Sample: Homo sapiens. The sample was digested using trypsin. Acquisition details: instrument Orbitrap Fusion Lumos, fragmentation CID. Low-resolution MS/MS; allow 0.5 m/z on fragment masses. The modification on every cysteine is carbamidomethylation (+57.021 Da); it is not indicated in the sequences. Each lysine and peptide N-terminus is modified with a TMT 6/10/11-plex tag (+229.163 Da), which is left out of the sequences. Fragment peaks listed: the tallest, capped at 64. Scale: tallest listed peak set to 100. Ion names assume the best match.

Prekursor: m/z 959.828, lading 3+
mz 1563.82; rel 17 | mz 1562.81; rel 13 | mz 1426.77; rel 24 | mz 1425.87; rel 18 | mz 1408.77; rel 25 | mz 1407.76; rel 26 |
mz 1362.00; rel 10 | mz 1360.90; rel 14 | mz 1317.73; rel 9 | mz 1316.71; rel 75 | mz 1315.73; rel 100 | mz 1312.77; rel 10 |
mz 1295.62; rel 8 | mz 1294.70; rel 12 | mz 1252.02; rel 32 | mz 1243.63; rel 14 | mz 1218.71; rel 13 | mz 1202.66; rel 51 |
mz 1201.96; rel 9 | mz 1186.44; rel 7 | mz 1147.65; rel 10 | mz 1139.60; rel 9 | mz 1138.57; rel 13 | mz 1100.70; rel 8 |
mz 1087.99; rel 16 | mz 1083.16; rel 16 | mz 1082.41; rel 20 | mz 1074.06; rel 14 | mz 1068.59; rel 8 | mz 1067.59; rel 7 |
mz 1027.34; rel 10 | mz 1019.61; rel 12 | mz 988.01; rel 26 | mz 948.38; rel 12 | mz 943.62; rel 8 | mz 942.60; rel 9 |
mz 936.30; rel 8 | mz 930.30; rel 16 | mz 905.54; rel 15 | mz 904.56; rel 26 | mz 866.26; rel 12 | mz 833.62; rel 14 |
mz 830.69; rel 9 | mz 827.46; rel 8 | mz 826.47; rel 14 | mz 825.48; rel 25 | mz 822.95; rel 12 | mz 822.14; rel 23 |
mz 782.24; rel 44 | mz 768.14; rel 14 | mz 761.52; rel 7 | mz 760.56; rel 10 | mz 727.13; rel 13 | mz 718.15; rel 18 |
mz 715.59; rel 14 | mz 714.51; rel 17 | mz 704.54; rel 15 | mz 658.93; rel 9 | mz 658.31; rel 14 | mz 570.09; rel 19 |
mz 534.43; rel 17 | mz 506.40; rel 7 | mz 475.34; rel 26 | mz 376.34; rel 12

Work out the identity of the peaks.
376.34	y1
475.34	y2
833.62	y5
904.56	y6
1019.61	y7
1147.65	y8
1218.71	y9
1315.73	y10
727.13	y11^2+
1027.34	y17^2+
1186.44	y20^2+
506.40	b2
825.48	b5
1067.59	b7
1138.57	b8
1312.77	b10
1425.87	b11
1562.81	b12
782.24	b12^2+
830.69	b13^2+
866.26	b14^2+
930.30	b15^2+
1252.02	b21^2+
1294.70	b10-H2O
1407.76	b11-H2O
704.54	y4 or b11-H2O^2+
826.47	b5 13C
905.54	y6 13C
1139.60	b8 13C
1295.62	b10-H2O 13C
1316.71	y10 13C
1408.77	b11-H2O 13C

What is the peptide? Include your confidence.
YLGFDELASSLHPAQDAENDVK (firm, 99%)